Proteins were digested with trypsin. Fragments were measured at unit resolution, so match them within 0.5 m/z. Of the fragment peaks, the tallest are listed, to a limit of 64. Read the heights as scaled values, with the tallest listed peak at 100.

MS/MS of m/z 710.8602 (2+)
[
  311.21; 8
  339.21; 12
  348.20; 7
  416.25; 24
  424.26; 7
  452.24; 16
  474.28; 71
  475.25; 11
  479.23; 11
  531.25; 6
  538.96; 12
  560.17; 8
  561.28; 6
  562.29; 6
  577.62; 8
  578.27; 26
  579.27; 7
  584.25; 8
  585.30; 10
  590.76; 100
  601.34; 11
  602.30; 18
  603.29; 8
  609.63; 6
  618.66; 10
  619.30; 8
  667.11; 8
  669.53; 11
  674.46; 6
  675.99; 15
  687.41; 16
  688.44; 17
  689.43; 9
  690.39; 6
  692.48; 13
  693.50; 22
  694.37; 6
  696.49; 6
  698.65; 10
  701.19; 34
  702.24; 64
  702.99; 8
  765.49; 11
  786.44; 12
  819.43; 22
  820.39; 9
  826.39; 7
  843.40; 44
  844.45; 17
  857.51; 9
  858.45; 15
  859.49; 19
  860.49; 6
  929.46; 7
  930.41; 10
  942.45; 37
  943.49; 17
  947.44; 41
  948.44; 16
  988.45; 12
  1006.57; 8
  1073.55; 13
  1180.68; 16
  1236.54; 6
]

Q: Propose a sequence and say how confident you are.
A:
1. SPYMVQIQPETK 99%

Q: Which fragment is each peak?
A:
b3	348.20
y4	474.28
y4 iso1	475.25
b4	479.23
b5-H2O	560.17
b5	578.27
b5 iso1	579.27
y5-H2O	584.25
y5-NH3	585.30
y5	602.30
y5 iso1	603.29
y10^2	619.30
p-H2O^2	702.24
b7	819.43
b7 iso1	820.39
y7-NH3	826.39
y7	843.40
y7 iso1	844.45
b8-H2O	929.46
b8-NH3	930.41
y8	942.45
y8 iso1	943.49
b8	947.44
b8 iso1	948.44
y9	1073.55
y10	1236.54

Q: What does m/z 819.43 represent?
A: m/z 819.43 is identified as b7, representing the first 7 residues (SPYMVQI), charge 1+.

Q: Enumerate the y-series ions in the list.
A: y4, y5, y7, y8, y9 and y10.